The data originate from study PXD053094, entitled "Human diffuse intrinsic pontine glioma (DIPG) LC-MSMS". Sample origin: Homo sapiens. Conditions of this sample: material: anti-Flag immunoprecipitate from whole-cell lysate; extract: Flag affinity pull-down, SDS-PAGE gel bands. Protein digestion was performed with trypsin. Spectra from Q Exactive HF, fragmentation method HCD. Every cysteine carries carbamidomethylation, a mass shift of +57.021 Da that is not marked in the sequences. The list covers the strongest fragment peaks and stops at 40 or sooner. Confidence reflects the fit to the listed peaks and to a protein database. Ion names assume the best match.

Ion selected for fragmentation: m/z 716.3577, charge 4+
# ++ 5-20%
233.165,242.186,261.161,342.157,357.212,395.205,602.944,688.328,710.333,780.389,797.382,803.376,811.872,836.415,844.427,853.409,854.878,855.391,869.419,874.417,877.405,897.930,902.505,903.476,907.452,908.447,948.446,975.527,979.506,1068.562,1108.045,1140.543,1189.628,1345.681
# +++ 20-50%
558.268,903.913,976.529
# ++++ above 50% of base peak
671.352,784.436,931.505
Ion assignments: internal FL-CO at 233.17 | b2 at 242.19 | internal FL at 261.16 | b3 at 357.21 | y3 at 395.21 | y4 at 558.27 | y5 at 671.35 | y12^2 at 780.39 | y6 at 784.44 | y13^2 at 844.43 | y21^3 at 874.42 | b15^2 at 897.93 | y7 at 931.51 | y8 at 1068.56 | y10 at 1345.68
Possible sequences:
1. LKDVQSM(+15.99)DELKDVYNHFLLYYGR (prob. 0.99)
Modifications: oxidation on M7
Molecular formula: C130H196N32O39S
Share of listed intensity explained: 54%
Bond coverage: 11 of 22
Taxon: Homo sapiens
Precursor neutral mass: 2861.402 Da